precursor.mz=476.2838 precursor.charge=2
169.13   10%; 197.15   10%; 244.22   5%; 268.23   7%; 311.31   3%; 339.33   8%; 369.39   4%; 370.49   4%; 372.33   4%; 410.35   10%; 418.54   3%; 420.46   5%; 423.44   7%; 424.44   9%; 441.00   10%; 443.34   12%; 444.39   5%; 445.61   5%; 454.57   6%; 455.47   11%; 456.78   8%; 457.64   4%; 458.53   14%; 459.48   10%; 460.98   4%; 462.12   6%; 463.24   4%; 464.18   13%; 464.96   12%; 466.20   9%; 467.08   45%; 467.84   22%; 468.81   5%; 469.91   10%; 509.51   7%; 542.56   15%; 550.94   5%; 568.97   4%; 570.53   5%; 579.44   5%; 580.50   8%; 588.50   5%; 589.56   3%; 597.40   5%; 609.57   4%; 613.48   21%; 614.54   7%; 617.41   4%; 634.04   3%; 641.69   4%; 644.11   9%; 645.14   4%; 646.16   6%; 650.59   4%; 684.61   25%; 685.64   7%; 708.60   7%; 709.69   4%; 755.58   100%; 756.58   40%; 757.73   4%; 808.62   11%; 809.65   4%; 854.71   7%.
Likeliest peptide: PVAAAVAGAPK
How sure: confident
Mods: none | Chemical formula: C43H74N12O12 | Monoisotopic mass: 950.5549 Da | Matched intensity: 56% | Backbone bonds with an ion: 8 of 10 | Species: Selaginella moellendorffii | Precursor neutral mass: 950.553 Da
Assigned peaks:
  244.22 y2
  372.33 y4
  443.34 y5
  542.56 y6
  613.48 y7
  684.61 y8
  755.58 y9
  854.71 y10
  197.15 b2
  268.23 b3
  339.33 b4
  410.35 b5
  509.51 b6
  580.50 b7
  708.60 b9
  169.13 a2
  311.31 a4
  467.08 prec-H2O^2+
  614.54 y7 13C
  685.64 y8 13C
  756.58 y9 13C

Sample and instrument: The specimen is from Selaginella moellendorffii. Experimental condition: run type: fraction series; material: green tissue; extract: native protein extract, size exclusion chromatography; fraction: SEC fraction 12. Protease for the digest: trypsin. The mass spectrometer used for acquisition was Orbitrap Fusion Lumos. MS2 resolution: low (0.5 m/z tolerance).